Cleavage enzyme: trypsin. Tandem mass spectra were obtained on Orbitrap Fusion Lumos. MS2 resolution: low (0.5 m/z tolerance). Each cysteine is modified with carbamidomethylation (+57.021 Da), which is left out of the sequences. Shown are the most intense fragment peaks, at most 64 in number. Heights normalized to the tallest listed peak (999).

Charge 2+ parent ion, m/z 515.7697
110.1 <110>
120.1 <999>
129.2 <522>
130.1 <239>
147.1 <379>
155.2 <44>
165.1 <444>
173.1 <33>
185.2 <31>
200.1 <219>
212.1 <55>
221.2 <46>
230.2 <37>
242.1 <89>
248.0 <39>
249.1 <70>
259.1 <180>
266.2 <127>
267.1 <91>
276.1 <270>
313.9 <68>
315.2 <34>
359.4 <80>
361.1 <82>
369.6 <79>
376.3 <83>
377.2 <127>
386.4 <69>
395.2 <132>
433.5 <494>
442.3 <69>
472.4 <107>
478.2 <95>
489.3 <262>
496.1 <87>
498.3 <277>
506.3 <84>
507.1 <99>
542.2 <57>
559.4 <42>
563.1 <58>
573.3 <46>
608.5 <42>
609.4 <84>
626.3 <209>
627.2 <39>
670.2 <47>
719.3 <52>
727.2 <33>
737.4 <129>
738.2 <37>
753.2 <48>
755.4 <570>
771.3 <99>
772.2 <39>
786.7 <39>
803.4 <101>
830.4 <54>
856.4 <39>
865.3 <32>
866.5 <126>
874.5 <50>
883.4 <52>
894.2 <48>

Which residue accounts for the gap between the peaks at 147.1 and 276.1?
It works out to 129.0, which fits glutamate (E) (residue mass 129.0).

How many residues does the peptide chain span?
Number of residues: 9.

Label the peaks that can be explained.
imm H 110.1
imm F 120.1
y1-H2O+ 129.2
y1+ 147.1
b2+ 200.1
y2-NH3+ 259.1
y2+ 276.1
b5+ 489.3
y4+ 542.2
b6-NH3+ 609.4
b6+ 626.3
b6+ M+1 627.2
b7-H2O+ 737.4
b7+ 755.4
a8+ 856.4
b8-H2O+ 866.5

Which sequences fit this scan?
KAFAAHEEK [fairly confident, 90%]